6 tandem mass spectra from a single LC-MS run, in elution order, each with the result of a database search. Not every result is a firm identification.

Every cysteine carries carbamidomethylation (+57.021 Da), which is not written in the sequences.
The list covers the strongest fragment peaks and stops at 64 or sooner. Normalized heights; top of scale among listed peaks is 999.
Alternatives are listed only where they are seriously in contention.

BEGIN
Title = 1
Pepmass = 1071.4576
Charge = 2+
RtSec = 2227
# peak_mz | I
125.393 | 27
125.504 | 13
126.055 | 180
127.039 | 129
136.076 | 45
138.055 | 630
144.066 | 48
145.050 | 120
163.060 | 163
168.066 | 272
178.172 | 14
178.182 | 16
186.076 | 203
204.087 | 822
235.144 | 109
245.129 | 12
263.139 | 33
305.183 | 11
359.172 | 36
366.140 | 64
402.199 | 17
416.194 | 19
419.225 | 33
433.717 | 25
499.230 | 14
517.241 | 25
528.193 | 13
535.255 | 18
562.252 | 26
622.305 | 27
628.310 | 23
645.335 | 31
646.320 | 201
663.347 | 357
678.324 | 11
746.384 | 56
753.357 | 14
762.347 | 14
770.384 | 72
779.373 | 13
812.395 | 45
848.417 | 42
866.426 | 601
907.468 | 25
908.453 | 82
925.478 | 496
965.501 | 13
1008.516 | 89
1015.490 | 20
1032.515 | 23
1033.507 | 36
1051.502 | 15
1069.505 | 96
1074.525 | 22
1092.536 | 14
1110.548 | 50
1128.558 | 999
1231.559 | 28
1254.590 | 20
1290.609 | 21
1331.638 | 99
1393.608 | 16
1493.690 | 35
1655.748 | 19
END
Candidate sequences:
* YVPFN[+1216.4229]GTK 90%
PTMs: an N-glycan of composition HexNAc2Hex5 on N5; Theoretical neutral mass: 2140.8934 Da; Neutral mass: 2140.901 Da; Residues the ladder does not order: Y1-V2, P3-F4
Interpreted peaks: Y1 = 1128.56, HexNAc = 204.09, HexNAc fragment = 138.06, Y0 = 925.48, y6 = 663.35, HexNAc-2H2O = 168.07, HexNAc-H2O = 186.08, y6-NH3 = 646.32, a2 = 235.14, Y2 = 1331.64, HexHexNAc = 366.14, HexNAc fragment = 144.07, imm Y = 136.08, PFN internal = 359.17, Y3 = 1493.69, y4 = 419.23, b2 = 263.14, y6-H2O = 645.34, PFNGT internal = 517.24, Y4 = 1655.75, PFNG internal = 416.19, y4-NH3 = 402.20, b7-NH3 = 762.35, Hex2HexNAc = 528.19, b7 = 779.37, b2-H2O = 245.13, y3 = 305.18, b6 = 678.32

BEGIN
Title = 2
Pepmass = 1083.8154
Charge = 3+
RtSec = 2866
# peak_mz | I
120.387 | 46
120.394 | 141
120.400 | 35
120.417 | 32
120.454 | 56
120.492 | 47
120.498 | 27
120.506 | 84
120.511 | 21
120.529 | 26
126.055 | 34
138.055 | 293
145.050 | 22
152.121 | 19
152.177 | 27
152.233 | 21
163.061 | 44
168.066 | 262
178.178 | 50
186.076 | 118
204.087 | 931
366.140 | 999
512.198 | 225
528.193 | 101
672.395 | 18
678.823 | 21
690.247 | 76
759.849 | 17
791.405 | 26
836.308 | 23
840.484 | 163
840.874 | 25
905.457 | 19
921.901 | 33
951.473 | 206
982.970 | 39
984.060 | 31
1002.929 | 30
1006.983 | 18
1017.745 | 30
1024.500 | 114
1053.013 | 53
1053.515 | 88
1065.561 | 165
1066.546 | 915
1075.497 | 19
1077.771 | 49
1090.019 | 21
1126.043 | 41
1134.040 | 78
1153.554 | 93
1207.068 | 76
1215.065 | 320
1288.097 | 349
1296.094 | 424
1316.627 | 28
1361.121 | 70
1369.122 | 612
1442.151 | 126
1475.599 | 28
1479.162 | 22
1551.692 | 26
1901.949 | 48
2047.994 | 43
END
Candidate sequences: none found
Neutral mass: 3248.424 Da

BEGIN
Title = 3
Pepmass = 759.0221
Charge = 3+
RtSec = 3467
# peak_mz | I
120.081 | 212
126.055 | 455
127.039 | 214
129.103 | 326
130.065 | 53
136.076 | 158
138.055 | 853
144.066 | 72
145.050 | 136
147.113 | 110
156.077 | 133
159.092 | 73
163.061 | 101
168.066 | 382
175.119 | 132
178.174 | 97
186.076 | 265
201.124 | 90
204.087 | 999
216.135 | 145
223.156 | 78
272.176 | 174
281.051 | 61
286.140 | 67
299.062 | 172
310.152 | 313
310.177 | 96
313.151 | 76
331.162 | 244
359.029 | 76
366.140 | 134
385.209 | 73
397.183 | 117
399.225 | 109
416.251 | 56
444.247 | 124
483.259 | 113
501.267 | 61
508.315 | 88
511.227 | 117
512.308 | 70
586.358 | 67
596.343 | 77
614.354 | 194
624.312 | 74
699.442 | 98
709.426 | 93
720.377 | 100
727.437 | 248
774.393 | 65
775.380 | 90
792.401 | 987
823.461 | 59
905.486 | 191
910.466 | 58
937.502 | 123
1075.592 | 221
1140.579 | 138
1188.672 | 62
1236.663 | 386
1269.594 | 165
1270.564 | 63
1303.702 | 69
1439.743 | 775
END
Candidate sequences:
* WIN[+1038.3751]DTVVVYK 90%
PTMs: an N-glycan of composition HexNAc2Hex3Fuc1 on N3; Theoretical neutral mass: 2274.0302 Da; Neutral mass: 2274.044 Da; Residues the ladder does not order: W1-I2, D4-V6
Interpreted peaks: HexNAc = 204.09, HexNAc fragment = 138.06, Y1 = 1439.74, Y0 = 1236.66, HexNAc-2H2O = 168.07, y1-H2O = 129.10, HexNAc-H2O = 186.08, a2 = 272.18, imm Y = 136.08, HexHexNAc = 366.14, y8 = 937.50, b4-H2O = 511.23, b3-NH3 = 397.18, y1 = 147.11, Y1++ = 720.38, y2 = 310.18, TV internal = 201.12, y4 = 508.32, imm W = 159.09, HexNAc fragment = 144.07, y7 = 823.46, b8-NH3 = 910.47

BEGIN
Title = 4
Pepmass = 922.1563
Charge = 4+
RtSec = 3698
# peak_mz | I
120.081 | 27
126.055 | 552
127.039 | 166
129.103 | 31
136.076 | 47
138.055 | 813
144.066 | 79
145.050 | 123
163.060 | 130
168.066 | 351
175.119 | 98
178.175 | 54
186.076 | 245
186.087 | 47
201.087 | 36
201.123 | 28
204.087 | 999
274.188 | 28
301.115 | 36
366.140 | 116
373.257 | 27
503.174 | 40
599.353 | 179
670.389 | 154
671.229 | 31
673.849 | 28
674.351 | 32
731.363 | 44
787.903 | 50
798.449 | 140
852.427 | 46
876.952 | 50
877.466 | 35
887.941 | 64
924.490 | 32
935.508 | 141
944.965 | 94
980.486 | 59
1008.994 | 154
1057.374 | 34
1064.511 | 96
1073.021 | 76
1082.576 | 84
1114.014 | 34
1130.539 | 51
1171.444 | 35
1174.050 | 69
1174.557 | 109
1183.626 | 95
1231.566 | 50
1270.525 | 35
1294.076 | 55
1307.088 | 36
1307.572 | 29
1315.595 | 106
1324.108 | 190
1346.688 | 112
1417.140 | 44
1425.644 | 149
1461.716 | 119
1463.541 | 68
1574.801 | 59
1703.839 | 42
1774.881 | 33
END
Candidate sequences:
* ANDSDQGANAEIDYTFHQAPEVVR carrying about 1038 Da of N-glycan of unsettled composition 90%
Neutral mass: 3684.596 Da
Interpreted peaks: HexNAc = 204.09, HexNAc fragment = 138.06, HexNAc-2H2O = 168.07, HexNAc-H2O = 186.08, Y0++ = 1324.11, y5 = 599.35, y6 = 670.39, y18++ = 1008.99, Y1++ = 1425.64, y8 = 935.51, y7 = 798.45, y12 = 1461.72, HexHexNAc = 366.14, y11 = 1346.69, y21++ isotope = 1174.56, y1 = 175.12, y19-NH3++ = 1064.51, y10 = 1183.63, y16++ = 944.97, y9 = 1082.58, HexNAc fragment = 144.07, y19++ = 1073.02, y21++ = 1174.05, y15++ = 887.94, y17++ = 980.49, y13 = 1574.80, y20++ = 1130.54, y13++ = 787.90, y22++ = 1231.57, imm Y = 136.08, b2 = 186.09, y14++ = 852.43, y12++ = 731.36, y14 = 1703.84, b5 = 503.17, b3 = 301.12, AE internal = 201.09, y15 = 1774.88, y11++ isotope = 674.35, b7-NH3 = 671.23, y2 = 274.19, y11++ = 673.85, imm F = 120.08, y3 = 373.26

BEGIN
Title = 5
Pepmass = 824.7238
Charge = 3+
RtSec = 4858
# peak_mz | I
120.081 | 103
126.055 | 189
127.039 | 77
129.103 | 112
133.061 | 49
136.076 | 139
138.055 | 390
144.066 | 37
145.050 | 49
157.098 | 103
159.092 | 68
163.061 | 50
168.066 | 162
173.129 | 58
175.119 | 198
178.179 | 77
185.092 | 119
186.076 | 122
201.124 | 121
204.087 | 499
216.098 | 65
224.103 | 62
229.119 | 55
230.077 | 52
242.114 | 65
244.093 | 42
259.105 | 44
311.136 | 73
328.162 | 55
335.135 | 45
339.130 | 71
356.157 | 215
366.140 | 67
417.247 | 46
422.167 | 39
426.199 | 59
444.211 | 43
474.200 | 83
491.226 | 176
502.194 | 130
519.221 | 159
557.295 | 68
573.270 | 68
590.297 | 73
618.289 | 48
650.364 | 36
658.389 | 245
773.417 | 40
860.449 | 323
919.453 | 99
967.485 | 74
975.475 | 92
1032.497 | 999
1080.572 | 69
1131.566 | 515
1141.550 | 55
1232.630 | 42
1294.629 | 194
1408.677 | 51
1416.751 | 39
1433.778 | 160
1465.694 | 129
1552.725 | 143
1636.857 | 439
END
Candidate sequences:
* DITNLIN[+1038.3751]NTFIR 90%
PTMs: an N-glycan of composition HexNAc2Hex3Fuc1 on N7; Theoretical neutral mass: 2471.1426 Da; Neutral mass: 2471.150 Da; Residues the ladder does not order: D1-I2, T3-N4, I6-N7, N8-I11
Interpreted peaks: HexNAc = 204.09, Y1 = 1636.86, HexNAc fragment = 138.06, y1 = 175.12, HexNAc-2H2O = 168.07, Y0 = 1433.78, HexNAc-H2O = 186.08, a2 = 201.12, imm F = 120.08, b5 = 557.30, HexHexNAc = 366.14, b4-H2O = 426.20, b2 = 229.12, b4 = 444.21, HexNAc fragment = 144.07, y5 = 650.36

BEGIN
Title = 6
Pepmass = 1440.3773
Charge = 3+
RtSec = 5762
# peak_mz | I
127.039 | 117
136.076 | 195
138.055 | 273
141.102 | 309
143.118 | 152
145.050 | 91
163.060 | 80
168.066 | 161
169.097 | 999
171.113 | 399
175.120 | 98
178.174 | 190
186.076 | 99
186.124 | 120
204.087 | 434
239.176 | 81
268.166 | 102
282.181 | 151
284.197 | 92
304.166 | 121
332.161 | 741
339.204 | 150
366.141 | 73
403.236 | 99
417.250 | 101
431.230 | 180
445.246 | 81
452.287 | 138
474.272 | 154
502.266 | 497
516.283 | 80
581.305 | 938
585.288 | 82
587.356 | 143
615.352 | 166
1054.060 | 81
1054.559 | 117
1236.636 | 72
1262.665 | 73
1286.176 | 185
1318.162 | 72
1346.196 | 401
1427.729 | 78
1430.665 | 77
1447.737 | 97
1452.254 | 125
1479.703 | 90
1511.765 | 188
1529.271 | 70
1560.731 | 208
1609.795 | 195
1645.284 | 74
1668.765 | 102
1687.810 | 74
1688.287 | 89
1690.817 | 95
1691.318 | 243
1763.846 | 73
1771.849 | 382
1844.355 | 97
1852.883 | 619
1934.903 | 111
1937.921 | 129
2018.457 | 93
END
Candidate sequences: no peptide assigned
Neutral mass: 4318.110 Da

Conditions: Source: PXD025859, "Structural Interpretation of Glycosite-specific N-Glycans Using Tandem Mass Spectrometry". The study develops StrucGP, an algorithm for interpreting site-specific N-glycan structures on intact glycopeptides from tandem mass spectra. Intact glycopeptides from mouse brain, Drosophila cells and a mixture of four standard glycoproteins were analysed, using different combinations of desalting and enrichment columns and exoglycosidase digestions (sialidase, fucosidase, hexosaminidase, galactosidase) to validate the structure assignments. Recorded for this sample: organism: Mus musculus; material: brain; treatment: hexosaminidase. Peptides were produced with trypsin as the protease. The measurements used Orbitrap Fusion Lumos as the mass spectrometer and HCD for fragmentation.